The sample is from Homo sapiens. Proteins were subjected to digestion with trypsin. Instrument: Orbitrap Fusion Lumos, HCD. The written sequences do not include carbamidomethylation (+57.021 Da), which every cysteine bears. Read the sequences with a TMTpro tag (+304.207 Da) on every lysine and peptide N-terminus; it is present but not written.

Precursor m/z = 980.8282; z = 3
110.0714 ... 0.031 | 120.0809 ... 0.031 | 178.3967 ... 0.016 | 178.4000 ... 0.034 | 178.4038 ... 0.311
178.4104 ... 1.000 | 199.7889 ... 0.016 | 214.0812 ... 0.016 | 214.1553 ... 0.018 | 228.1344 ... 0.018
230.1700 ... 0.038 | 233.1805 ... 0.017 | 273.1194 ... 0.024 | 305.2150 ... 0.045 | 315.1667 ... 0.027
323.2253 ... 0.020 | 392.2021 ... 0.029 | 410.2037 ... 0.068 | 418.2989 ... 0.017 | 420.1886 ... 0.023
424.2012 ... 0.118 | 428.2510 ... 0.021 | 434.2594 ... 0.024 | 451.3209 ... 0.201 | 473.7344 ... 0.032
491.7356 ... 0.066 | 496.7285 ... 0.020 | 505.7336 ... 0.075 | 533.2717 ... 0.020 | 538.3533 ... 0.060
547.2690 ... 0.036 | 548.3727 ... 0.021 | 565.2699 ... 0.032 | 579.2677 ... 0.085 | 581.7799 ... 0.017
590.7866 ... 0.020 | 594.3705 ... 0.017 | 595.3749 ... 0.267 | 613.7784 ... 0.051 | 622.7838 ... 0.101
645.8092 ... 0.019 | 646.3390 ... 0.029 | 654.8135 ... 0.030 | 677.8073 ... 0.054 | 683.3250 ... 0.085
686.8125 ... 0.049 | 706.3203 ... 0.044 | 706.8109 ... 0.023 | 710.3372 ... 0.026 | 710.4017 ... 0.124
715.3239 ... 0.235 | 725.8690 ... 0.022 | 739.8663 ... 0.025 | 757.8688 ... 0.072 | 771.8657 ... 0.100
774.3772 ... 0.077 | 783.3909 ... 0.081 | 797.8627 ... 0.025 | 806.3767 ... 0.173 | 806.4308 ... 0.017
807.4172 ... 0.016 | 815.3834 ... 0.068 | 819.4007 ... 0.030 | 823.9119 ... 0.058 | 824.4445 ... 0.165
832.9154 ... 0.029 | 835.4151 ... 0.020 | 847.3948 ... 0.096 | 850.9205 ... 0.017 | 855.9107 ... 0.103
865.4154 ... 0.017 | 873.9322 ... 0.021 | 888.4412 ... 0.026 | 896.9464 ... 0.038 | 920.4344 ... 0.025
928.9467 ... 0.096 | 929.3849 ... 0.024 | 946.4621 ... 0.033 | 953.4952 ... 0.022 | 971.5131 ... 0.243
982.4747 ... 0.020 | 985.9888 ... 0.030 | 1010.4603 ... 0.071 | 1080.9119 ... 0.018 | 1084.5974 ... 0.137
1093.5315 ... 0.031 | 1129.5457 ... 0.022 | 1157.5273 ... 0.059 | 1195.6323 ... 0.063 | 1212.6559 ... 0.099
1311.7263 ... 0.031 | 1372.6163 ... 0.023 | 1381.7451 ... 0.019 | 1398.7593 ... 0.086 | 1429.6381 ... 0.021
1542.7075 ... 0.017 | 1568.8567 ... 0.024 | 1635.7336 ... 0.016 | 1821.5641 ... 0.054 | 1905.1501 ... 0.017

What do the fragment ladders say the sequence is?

Neutral mass 2939.463 Da (precursor m/z 980.8282, 3+).

The y series goes from the C-terminus, and its starting value is water plus a proton (19.018):
y1 451.3209: +432.3031 = K(+304.21)
y2 538.3533: +87.0324 = S
y3 595.3749: +57.0216 = G
y4 710.4017: +115.0268 = D
y5 824.4445: +114.0428 = N
y6 971.5131: +147.0686 = F
y7 1084.5974: +113.0843 = L/I
y8 1212.6559: +128.0585 = Q
y9 1311.7263: +99.0704 = V
y10 1398.7593: +87.0330 = S
y12 1568.8567: +170.0974 = possibly A + V, or G + L/I
Step from the final y ion to the whole peptide (MH+): 1371.61 = an open gap

The b ladder begins at 1.007 (a proton) and is read from the N-terminus:
b1 434.2594: +433.2521 = E with the terminal +304.21
b3 710.3372: +276.0778 = possibly E + M(+15.99)
b4 847.3948: +137.0576 = H
b5 1010.4603: +163.0655 = Y
b6 1157.5273: +147.0670 = F
b8 1372.6163: +215.0890 = possibly N + T, or Q + S
b9 1429.6381: +57.0218 = G

From b 1429.6381, y 1398.7593 and the neutral mass: 113.08 = L/I

Partial sequence: E{276.0778}HYF{215.0890}GLSVQLFNDGSK. L stands for leucine or isoleucine, which have the same mass.

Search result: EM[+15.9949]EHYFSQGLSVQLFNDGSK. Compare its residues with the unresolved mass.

M[+15.9949]E accounts for the 276.0778 gap (calc. 276.078).
SQ accounts for the 215.0890 gap (calc. 215.091).
The peptide's calculated mass is 2939.462 Da.

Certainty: 0.99
Fragment ions: y3 = 595.37, y6 = 971.51, b9^2+ = 715.32, y1 = 451.32, b11-18^2+ = 806.38, y5 = 824.44, y7 = 1084.60, y4 = 710.40, b4^2+ = 424.20, b12-18^2+ = 855.91, b7^2+ = 622.78, b10^2+ = 771.87, y8 = 1212.66, b13^2+ = 928.95, b4 = 847.39, y10 = 1398.76, b6^2+ = 579.27, b5^2+ = 505.73, b5 = 1010.46, b11^2+ = 815.38, y8-17 = 1195.63, y2 = 538.35, b6 = 1157.53, b8-18^2+ = 677.81, b7-18^2+ = 613.78, b8^2+ = 686.81, tag ion = 305.22, b9-18^2+ = 706.32, b5-64 = 946.46, b6-64 = 1093.53, imm(F) = 120.08, y9 = 1311.73, imm(H) = 110.07, a4 = 819.40, b3-64 = 646.34, int SVQ = 315.17, b3 = 710.34, b13-17^2+ = 920.43, int SQG = 273.12, y12 = 1568.86, b1 = 434.26, b8 = 1372.62, int FSQG = 420.19, b9-17^2+ = 706.81, y6-18 = 953.50, int LSVQ = 428.25, b9 = 1429.64, b5-18^2+ = 496.73, int VQ = 228.13, y5-18 = 806.43, y5-17 = 807.42